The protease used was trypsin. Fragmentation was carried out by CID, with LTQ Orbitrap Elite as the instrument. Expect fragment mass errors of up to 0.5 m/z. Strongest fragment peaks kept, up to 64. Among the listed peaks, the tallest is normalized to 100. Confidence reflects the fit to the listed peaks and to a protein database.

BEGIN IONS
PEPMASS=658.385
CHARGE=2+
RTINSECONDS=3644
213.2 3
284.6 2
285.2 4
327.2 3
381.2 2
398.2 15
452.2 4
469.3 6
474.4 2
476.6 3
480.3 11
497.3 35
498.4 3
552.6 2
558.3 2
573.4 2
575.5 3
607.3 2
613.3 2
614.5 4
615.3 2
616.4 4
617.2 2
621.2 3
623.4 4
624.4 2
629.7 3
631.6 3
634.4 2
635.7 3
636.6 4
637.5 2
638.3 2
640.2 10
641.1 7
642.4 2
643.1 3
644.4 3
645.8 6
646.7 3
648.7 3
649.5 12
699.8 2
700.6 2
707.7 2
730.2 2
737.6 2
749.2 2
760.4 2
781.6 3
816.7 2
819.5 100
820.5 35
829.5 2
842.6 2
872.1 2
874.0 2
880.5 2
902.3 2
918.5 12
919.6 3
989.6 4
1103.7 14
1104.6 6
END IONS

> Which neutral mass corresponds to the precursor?
Neutral mass = 2 × (m/z − 1.00728) = 1314.755 Da.

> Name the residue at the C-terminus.
K, lysine.

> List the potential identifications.
LVNAVPVFIDTK
Conf.: confident, 99%
Close rivals: none found

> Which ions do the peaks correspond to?
b2 213.2; b3 327.2; b4-NH3 381.2; b4 398.2; a5 469.3; b5-NH3 480.3; b5 497.3; b5 isotope 498.4; y5 623.4; y5 isotope 624.4; precursor-H2O++ 649.5; y7 819.5; y7 isotope 820.5; y8 918.5; y8 isotope 919.6; y9 989.6; y10 1103.7; y10 isotope 1104.6

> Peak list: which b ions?
b2, b3, b4 and b5.